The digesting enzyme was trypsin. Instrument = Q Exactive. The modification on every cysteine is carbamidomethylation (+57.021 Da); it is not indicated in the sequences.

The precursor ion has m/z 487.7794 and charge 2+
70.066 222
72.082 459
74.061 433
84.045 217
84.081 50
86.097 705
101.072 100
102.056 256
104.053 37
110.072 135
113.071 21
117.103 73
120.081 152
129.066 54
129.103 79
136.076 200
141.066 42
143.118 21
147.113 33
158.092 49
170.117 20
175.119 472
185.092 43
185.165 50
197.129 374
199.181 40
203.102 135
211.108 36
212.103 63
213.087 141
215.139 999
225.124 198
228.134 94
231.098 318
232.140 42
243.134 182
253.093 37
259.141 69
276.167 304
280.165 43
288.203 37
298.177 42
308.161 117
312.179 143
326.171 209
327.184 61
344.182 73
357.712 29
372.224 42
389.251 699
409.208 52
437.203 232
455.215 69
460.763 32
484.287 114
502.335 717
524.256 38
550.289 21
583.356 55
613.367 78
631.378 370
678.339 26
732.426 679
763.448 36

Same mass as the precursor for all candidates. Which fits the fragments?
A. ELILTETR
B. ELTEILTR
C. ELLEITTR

Result: B, ELTEILTR.

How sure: firm
Assigned peaks: 175.119 [y1+], 276.167 [y2+], 389.251 [y3+], 502.335 [y4+], 631.378 [y5+], 732.426 [y6+], 243.134 [b2+], 344.182 [b3+], 158.092 [y1-NH3+], 259.141 [y2-NH3+], 372.224 [y3-NH3+], 613.367 [y5-H2O+], 357.712 [y6-H2O++], 225.124 [b2-H2O+], 326.171 [b3-H2O+], 455.215 [b4-H2O+], 102.056 [a1+], 215.139 [a2+], 203.102 [internal TE-CO], 213.087 [internal TE-H2O], 231.098 [internal TE], 74.061 [imm(T)], 84.045 [imm(E-H2O)], 86.097 [imm(L/I)]